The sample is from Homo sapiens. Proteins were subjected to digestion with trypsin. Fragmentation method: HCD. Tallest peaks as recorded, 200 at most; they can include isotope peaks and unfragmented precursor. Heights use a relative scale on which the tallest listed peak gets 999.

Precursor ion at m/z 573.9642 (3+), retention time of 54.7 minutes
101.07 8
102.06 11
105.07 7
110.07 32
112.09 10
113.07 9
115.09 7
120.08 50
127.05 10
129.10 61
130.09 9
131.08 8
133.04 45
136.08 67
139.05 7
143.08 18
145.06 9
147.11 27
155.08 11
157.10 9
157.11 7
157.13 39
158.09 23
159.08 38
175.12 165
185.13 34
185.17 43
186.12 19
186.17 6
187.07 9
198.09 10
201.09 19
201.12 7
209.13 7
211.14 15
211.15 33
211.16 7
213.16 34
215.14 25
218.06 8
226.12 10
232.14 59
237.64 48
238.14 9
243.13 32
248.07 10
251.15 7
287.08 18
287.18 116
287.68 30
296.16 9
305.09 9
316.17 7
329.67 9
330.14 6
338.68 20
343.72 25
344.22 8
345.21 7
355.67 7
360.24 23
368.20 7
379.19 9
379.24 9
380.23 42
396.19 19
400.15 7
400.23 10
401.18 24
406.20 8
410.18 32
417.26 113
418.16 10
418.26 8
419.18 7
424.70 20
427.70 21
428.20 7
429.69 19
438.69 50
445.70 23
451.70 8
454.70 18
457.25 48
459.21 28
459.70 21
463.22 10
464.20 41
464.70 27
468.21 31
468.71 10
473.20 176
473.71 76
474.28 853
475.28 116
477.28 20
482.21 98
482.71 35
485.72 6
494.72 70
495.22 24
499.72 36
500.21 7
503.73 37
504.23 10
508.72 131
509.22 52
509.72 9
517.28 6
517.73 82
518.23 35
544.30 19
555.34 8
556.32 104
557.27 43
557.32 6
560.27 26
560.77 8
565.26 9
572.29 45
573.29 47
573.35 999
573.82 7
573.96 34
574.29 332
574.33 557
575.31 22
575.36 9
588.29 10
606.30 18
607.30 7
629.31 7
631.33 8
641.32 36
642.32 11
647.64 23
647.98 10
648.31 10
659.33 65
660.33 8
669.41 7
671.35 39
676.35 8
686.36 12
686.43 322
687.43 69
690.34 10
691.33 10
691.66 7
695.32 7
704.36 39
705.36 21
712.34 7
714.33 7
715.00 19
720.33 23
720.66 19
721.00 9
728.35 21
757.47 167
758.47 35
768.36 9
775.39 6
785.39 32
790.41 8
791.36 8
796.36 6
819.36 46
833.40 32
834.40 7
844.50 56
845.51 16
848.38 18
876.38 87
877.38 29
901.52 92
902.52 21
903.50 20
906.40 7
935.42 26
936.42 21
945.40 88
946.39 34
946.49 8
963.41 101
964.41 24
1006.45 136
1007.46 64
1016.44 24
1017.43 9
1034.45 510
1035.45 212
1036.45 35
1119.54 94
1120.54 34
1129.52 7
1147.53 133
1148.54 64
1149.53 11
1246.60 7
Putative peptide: GGPRGFSC[+57.0215]GSAIVGGGKR - 0.99
Modifications: carbamidomethylation on C8
Formula: C71H118N26O22S
Calculated mass: 1718.8635 Da
Cleavages seen: 12 of 17
Order not shown by the fragments: G1-R4, G5-F6, G16-K17
Fragment ions: 474.28 y5, 1034.45 b11, 686.43 y7, 1035.45 b11 M+1, 473.20 b10-H2O++, 757.47 y8, 175.12 y1, 1006.45 a11, 1147.53 b12, 508.72 b11-H2O++, 287.18 y6++, 475.28 y5 M+1, 417.26 y4, 556.32 y6-NH3, 963.41 b10, 482.21 b10++, 1119.54 a12, 901.52 y10, 945.40 b10-H2O, 876.38 b9, 517.73 b11++, 473.71 b10-H2O++ M+1, 687.43 y7 M+1, 659.33 b7, 1007.46 a11 M+1, 1148.54 b12 M+1, 129.10 int VG-CO, 844.50 y9, 509.22 b11-H2O++ M+1, 120.08 imm(F), 438.69 b9++, 237.64 y5++, 457.25 y5-NH3, 819.36 b8, 133.04 imm(C(cam)), 572.29 b6, 185.17 int IV-CO, 157.13 int AI-CO, 159.08 int SA, 641.32 b7-H2O, 518.23 b11++ M+1, 758.47 y8 M+1, 482.71 b10++ M+1, 1036.45 b11 M+2, 573.96 precursor+++, 1120.54 a12 M+1, 185.13 int AI, 213.16 int IV, 410.18 b8++, 287.68 y6++ M+1, 877.38 b9 M+1, 935.42 a10, 343.72 y7++, 964.41 b10 M+1, 401.18 b8-H2O++, 1016.44 b11-H2O, 158.09 y1-NH3, 360.24 y3, 936.42 a10 M+1, 429.69 b9-H2O++, 544.30 a6, 186.12 int GK, 848.38 a9, 287.08 int SC[+57.0215]G-H2O, 845.51 y9 M+1, 155.08 int GP, 642.32 b7-H2O M+1, 1149.53 b12 M+2, 112.09 imm(R-NH3), 400.23 y4-NH3, 127.05 int GS-H2O, 248.07 int SC[+57.0215], 157.10 int VG, 565.26 b12-H2O++, 305.09 int SC[+57.0215]G, 1017.43 b11-H2O M+1, 509.72 b11-H2O++ M+2, 379.24 y8++, 145.06 int GS, 238.14 y5++ M+1, 791.36 a8, 660.33 b7 M+1, 131.08 int SA-CO, 631.33 a7, 344.22 y7++ M+1, 418.26 y4 M+1, 218.06 int C[+57.0215]G, 368.20 b4, 209.13 y4++, 157.11 y1-H2O, 1129.52 b12-H2O, 1246.60 b13, 669.41 y7-NH3, 186.17 int IV-CO M+1